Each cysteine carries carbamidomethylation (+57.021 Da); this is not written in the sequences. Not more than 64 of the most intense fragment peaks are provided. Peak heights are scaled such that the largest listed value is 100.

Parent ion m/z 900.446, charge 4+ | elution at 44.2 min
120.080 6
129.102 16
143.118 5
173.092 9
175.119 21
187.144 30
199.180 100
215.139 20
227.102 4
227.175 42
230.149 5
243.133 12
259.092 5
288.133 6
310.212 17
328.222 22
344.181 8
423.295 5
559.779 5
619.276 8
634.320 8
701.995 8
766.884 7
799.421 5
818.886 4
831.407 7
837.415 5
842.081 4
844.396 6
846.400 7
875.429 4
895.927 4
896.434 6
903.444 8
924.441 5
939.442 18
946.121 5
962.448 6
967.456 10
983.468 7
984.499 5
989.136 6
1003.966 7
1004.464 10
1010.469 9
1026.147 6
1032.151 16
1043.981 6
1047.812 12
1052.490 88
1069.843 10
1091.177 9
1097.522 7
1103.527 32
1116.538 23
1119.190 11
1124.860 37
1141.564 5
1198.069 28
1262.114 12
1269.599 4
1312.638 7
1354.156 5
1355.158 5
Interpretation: LITLEEEM(+15.99)TKYKPESEELTAERITEFCHR
Match confidence: almost certain
Alternatives: nothing close
Formula: C155H248N40O54S2
Explained intensity: 75%
Protein: Protein disulfide-isomerase (P4HB, P07237)
Protein's organism: Homo sapiens
Residues the ladder does not order: L4-E5, L18-E21, I23-E25, F26-H28
Fragment matches: 175.119 y1, 619.276 y4, 962.448 y7, 559.779 y8^2, 766.884 y12^2, 831.407 y13^2, 895.927 y14^2, 939.442 y15^2, 1003.966 y16^2, 1052.490 y17^2, 701.995 y17^3, 1116.538 y18^2, 1198.069 y19^2, 1262.114 y20^2, 1312.638 y21^2, 875.429 y21^3, 924.441 y22^3, 967.456 y23^3, 1010.469 y24^3, 1091.177 y26^3, 1124.860 y27^3, 227.175 b2, 328.222 b3, 1043.981 y17-NH3^2, 310.212 b3-H2O, 423.295 b4-H2O, 896.434 b15-NH3^2, 199.180 a2, 173.092 int TA, 187.144 int IT-CO, 215.139 int IT, 227.102 int PE, 230.149 int TK, 243.133 int LE, 259.092 int EE, 344.181 int TLE, 120.080 immonium F, 1004.464 y16^2 M+1

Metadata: Taxon: Homo sapiens. Sample details: clinical group: histologically normal; time: fetal; material: heart; extract: basic reversed-phase peptide fractionation; method: basic reversed-phase fractionation, LTQ Orbitrap Elite; fraction: 06. Enzymatic digestion was performed using trypsin. Fragmentation was carried out by HCD.